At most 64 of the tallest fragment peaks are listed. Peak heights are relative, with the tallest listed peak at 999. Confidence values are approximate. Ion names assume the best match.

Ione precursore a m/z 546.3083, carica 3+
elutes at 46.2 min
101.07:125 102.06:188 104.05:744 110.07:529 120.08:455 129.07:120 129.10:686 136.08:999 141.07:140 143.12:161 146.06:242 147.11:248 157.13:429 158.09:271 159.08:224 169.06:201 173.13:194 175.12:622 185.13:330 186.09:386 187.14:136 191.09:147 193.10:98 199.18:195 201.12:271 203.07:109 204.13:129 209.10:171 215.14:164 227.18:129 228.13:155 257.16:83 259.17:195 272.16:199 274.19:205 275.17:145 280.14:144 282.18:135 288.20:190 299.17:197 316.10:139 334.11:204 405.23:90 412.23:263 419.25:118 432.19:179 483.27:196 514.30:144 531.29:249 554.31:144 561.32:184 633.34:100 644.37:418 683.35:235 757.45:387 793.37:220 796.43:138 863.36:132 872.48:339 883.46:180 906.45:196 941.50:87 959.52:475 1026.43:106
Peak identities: 147.11 -> y1 +K, 204.13 -> y2 +G, 275.17 -> y3 +A, 412.23 -> y4 +H, 483.27 -> y5 +A, 554.31 -> y6 +A, 683.35 -> y7 +E, 796.43 -> y8 +I, 883.46 -> y9 +S, 159.08 -> b2 +TG, 272.16 -> b3 +I, 129.10 -> y1-H2O, 257.16 -> y3-H2O, 141.07 -> b2-H2O, 102.06 -> immonium E, 110.07 -> immonium H
Best candidate: TGILAINASIEAAHAGK
Match confidence: confident, 99%
PTMs: none
Formula: C71H121N21O23
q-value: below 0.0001
Protein match: Methyl-accepting transducer domain-containing protein (HMPREF9195_00142, A0AA87NV31)
Location: 137-153
Neutral mass: 1635.903 Da
Likely co-fragmented peptide: MSDILQEVR, charge 2, m/z 545.78; its peaks: 175.12 -> y1, 274.19 -> y2, 334.11 -> b3, 531.29 -> y4, 644.37 -> y5, 872.48 -> y7, 959.52 -> y8

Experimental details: Recorded for this sample: material: cell pellet. The peptides result from digestion with trypsin. Note that the instrument was Q Exactive.